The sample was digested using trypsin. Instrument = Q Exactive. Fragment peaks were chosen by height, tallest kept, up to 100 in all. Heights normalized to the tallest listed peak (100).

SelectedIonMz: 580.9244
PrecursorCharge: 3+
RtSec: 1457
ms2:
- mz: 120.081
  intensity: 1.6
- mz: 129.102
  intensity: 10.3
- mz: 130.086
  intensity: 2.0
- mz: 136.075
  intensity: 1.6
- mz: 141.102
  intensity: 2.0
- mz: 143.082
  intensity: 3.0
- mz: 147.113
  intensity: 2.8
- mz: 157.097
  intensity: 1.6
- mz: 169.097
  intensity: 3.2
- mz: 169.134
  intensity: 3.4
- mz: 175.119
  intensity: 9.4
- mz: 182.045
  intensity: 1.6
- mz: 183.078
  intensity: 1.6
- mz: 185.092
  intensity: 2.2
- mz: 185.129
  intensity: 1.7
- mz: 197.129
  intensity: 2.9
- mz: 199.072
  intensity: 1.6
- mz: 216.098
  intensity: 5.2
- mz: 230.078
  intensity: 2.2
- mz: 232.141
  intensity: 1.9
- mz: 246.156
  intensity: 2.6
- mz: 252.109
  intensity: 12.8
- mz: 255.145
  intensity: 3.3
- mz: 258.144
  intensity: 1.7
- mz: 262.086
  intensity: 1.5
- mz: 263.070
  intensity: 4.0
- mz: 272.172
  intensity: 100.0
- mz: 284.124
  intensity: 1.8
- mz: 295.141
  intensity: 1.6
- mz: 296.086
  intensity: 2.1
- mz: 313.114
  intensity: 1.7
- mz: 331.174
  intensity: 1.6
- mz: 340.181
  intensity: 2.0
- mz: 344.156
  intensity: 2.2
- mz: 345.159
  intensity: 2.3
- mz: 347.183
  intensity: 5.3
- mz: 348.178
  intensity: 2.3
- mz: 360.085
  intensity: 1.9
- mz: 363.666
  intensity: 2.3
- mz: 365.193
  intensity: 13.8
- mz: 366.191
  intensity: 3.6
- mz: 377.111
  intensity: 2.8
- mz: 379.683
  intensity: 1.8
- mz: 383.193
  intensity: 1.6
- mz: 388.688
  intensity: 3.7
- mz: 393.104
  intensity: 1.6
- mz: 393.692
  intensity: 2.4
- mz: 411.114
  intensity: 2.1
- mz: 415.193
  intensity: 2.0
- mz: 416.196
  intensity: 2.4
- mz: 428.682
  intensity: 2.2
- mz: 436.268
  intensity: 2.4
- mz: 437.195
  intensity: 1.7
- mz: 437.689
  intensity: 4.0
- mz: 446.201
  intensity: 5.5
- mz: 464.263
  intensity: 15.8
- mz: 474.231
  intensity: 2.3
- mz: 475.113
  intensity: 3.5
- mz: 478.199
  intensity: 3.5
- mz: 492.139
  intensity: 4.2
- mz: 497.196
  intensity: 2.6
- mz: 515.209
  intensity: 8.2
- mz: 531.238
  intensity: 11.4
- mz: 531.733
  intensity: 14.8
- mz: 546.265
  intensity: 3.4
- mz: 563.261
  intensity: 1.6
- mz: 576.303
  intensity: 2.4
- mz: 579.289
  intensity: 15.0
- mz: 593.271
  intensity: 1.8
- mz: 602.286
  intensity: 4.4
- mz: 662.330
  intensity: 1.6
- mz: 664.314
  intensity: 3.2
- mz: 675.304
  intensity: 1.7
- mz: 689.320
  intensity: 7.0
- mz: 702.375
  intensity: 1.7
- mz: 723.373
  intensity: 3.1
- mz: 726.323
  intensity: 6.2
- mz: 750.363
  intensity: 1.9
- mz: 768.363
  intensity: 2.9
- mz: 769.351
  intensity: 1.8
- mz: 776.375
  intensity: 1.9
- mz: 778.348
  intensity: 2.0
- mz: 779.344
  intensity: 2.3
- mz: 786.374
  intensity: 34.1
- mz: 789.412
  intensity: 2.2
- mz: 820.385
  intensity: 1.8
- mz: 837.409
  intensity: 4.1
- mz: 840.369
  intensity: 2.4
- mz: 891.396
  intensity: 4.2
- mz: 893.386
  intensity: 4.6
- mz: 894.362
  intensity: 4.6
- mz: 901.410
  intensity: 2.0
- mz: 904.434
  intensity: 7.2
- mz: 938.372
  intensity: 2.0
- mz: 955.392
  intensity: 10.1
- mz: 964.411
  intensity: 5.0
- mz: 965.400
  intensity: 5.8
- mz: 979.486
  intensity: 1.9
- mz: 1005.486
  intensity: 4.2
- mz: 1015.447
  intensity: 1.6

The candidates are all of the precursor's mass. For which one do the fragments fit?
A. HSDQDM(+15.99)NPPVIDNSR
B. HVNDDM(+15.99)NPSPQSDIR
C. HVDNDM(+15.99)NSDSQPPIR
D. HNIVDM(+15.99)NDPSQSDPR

Best fit: D
Matched ions (b and y): 1 for A, 1 for B, 1 for C and 18 for D.

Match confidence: 99%
Fragment ions: 157.097: int. PS-CO, 175.119: y1, 185.092: int. PS, 216.098: int. SQ, 230.078: int. ND, 252.109: b2, 255.145: y2-NH3, 262.086: int. M(+15.99)N, 263.070: int. DM(+15.99), 272.172: y2, 347.183: b3-H2O, 363.666: b6(2+), 365.193: b3, 377.111: int. DM(+15.99)N, 393.692: y7(2+), 436.268: a4, 464.263: b4, 474.231: y4, 478.199: b8(2+), 492.139: int. DM(+15.99)ND, 515.209: int. PSQSD, 579.289: b5, 602.286: y5, 662.330: b6-CH4SO, 689.320: y6, 726.323: b6, 768.363: y7-H2O, 769.351: y7-NH3, 786.374: y7, 840.369: b7, 891.396: b8-CH4SO, 901.410: y8, 938.372: b8-NH3, 955.392: b8, 1015.447: y9
Probably mixed in: VPADNAMSEAR, charge 2, m/z 580.77; its peaks: 197.129: b2, 246.156: y2, 383.193: b4, 593.271: y5, 778.348: y7, 964.411: y9